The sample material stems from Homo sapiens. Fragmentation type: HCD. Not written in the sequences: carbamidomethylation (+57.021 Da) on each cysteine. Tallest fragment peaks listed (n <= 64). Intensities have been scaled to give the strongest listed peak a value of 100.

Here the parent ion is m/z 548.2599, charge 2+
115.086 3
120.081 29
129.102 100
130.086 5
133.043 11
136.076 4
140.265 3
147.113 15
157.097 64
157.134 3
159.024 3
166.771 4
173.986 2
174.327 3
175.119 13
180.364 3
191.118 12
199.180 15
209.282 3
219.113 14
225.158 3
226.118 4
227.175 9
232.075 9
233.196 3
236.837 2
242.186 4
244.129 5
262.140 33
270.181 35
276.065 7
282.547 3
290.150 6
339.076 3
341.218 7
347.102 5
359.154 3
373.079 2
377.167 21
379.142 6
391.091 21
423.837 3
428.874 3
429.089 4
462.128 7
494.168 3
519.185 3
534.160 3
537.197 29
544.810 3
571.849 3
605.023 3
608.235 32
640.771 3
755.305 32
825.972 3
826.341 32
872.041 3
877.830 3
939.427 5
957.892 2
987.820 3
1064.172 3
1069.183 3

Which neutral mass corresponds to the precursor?
Using (m/z − 1.00728) × 2, the mass is 1094.505 Da.

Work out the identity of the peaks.
y1 +K 147.113; y2 +D 262.140; y3 +D 377.167; y4 +C 537.197; y5 +A 608.235; y6 +F 755.305; y7 +A 826.341; y8 +L 939.427; b1 +(+43.01)-L 157.097; b2 +L 270.181; b3 +A 341.218; y1-NH3 130.086; y2-H2O 244.129; y3-H2O 359.154; y4-H2O 519.185; a1 129.102; a2 242.186; int(AF-CO) 191.118; int(AF) 219.113; int(AC) 232.075; int(CD) 276.065; int(AFA) 290.150; int(ACD) 347.102; int(FAC) 379.142; int(CDD) 391.091; int(ACDD) 462.128; int(FACD) 494.168; imm F 120.081; imm C(cam) 133.043

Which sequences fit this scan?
{"(+43.01)-LLAFACDDK": "99%"}

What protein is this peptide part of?
THO complex subunit 3 (THOC3, Q96J01), residues 321 to 329.